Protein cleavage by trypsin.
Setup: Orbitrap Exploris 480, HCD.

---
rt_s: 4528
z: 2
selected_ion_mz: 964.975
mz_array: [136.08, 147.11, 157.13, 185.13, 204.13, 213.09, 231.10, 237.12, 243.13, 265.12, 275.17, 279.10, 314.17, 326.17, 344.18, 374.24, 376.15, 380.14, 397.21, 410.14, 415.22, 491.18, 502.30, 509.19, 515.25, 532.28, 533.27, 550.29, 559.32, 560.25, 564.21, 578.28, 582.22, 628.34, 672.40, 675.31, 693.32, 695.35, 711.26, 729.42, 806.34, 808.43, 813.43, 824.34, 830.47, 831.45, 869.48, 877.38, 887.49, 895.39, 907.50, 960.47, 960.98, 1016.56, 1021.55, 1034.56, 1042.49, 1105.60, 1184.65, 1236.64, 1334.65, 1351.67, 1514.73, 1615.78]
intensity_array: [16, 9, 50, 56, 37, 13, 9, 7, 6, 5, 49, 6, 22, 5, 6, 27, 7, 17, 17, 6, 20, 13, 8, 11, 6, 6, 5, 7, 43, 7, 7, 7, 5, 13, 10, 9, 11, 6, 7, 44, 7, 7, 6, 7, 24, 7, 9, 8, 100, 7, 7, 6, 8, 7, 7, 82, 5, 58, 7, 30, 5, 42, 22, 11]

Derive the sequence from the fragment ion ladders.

Precursor m/z 964.975, charge 2+, neutral mass 1927.935 Da.

y series read C-terminus first; origin at water plus a proton (19.018):
y1 147.11: +128.09 = K
y2 204.13: +57.02 = G
y3 275.17: +71.04 = A
y4 374.24: +99.07 = V
y5 502.30: +128.06 = Q
y6 559.32: +57.02 = G
y7 672.40: +113.08 = L/I
y8 729.42: +57.02 = G
y9 830.47: +101.05 = T
y10 887.49: +57.02 = G
y11 1034.56: +147.07 = F
y12 1105.60: +71.04 = A
y13 1236.64: +131.04 = M
y14 1351.67: +115.03 = D
y15 1514.73: +163.06 = Y
y16 1615.78: +101.05 = T
Delta mass, final y ion to intact peptide (MH+): 313.16 = a stretch that the mass alone does not identify

Start at 1.007 (a proton) and follow the b series from the N-terminus:
b2 185.13: +184.12 = a gap, perhaps A + L/I
b3 314.17: +129.04 = E
b4 415.22: +101.05 = T
b5 578.28: +163.06 = Y
b6 693.32: +115.04 = D
b7 824.34: +131.02 = M
b8 895.39: +71.05 = A

From these steps alone: <184.12>ETYDMAFGTGLGQVAGK. Leu and Ile weigh the same, so both are written L.

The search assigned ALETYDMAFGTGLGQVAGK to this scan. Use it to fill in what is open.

- AL: calculated 184.121, observed 184.12
Total: 1927.935 Da calculated, 1927.935 Da from the precursor.

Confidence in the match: confident, 99%
Explained peaks:
887.49  y10
1034.56  y11
1105.60  y12
185.13  b2
157.13  a2
275.17  y3
729.42  y8
559.32  y6
1351.67  y14
204.13  y2
1236.64  y13
374.24  y4
830.47  y9
314.17  b3
1514.73  y15
415.22  b4
397.21  b4-H2O
380.14  internal TYD
136.08  immonium Y
213.09  internal ET-H2O
509.19  internal ETYD
1615.78  y16
693.32  b6
672.40  y7
147.11  y1
231.10  internal ET
869.48  y10-H2O
502.30  y5
877.38  b8-H2O
806.34  b7-H2O
550.29  a5
895.39  b8
237.12  internal TY-CO
578.28  b5
1016.56  y11-H2O
824.34  b7
344.18  internal LET
410.14  internal YDM
243.13  internal LE
279.10  internal YD
326.17  internal LET-H2O
265.12  internal TY
1334.65  y14-NH3